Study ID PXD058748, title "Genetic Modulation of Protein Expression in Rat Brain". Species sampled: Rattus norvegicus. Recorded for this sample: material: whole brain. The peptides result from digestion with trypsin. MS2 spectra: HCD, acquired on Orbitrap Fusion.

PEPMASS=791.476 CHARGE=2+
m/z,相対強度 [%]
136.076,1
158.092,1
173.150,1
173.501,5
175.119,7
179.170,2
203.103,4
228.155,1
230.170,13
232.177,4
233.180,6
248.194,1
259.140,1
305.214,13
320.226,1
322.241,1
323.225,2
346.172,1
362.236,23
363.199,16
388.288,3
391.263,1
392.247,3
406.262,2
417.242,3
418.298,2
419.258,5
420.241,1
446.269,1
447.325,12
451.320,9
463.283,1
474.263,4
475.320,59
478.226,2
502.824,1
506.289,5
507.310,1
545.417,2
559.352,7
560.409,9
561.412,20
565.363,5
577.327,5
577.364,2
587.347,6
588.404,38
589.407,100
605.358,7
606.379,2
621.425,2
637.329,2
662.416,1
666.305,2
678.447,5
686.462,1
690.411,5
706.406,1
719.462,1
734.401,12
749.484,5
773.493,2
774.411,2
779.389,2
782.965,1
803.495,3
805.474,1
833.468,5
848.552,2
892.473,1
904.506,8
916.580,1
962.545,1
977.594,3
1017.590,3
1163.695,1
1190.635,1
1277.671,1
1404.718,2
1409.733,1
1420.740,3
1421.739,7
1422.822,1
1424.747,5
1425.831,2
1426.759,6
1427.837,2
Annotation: 451.320 [y1 +K[TMTpro]] | 565.363 [y2 +N] | 678.447 [y3 +L] | 749.484 [y4 +A] | 848.552 [y5 +V] | 977.594 [y6 +E] | 1163.695 [y8 +SV] | 419.258 [b1 +[TMTpro]-N] | 506.289 [b2 +S] | 605.358 [b3 +V] | 734.401 [b4 +E] | 833.468 [b5 +V] | 904.506 [b6 +A] | 1017.590 [b7 +L] | 587.347 [b3-H2O] | 391.263 [a1] | 577.364 [a3] | 706.406 [a4] | 805.474 [a5] | 782.965 [p-NH3²⁺] | 305.214 [whole tag]
Assignment: [TMTpro]-NSVEVALNK[TMTpro] - 99%
Modifications: a TMTpro tag on the N-terminus and a TMTpro tag on K9
Explained intensity: 19%
Bond coverage: 8 of 8
From protein: Tyrosine--tRNA ligase, cytoplasmic (Yars1, Q4KM49)
Protein positions: 311-319
Organism: Rattus norvegicus
Neutral mass: 1580.937 Da
Order not fixed by the main ion series: none